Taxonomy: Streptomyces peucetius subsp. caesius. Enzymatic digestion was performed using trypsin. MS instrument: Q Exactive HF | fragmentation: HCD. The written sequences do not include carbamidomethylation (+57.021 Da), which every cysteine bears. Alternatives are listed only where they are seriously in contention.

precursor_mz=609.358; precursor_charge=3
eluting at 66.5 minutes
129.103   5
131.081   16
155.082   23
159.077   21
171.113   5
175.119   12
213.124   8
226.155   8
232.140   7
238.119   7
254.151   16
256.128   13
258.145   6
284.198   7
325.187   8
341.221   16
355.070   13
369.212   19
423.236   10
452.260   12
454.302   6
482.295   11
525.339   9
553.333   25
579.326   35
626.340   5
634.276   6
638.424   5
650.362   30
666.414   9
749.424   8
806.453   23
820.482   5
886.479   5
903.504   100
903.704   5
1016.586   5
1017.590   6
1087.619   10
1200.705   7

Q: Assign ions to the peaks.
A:
131.081  a2
155.082  int(PG)
159.077  b2
171.113  int(AV)
175.119  y1
238.119  int(PTG-18)
254.151  int(PGV)
256.128  int(PTG)
258.145  b3
284.198  int(GLL)
325.187  int(PGVA)
369.212  int(AVPT)
423.236  y3
452.260  y9(2+)
482.295  int(PTGLL)
553.333  int(PTGLLA)
579.326  y5
626.340  b7
650.362  y6
749.424  y7
806.453  y8
886.479  y9-17
903.504  y9
1016.586  y10
1017.590  y10 iso1
1087.619  y11
1200.705  y12

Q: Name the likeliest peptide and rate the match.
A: SAVPTGLLALPGVAGVFTR (99%)

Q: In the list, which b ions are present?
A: b2, b3 and b7.

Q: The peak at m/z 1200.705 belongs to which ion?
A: Peak m/z 1200.705 -> y12: the last 12 residues (LALPGVAGVFTR), charge 1+.

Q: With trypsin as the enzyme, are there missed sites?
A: None were missed.

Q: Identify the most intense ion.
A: At m/z 903.504: y9, corresponding to the last 9 residues (PGVAGVFTR), charge 1+.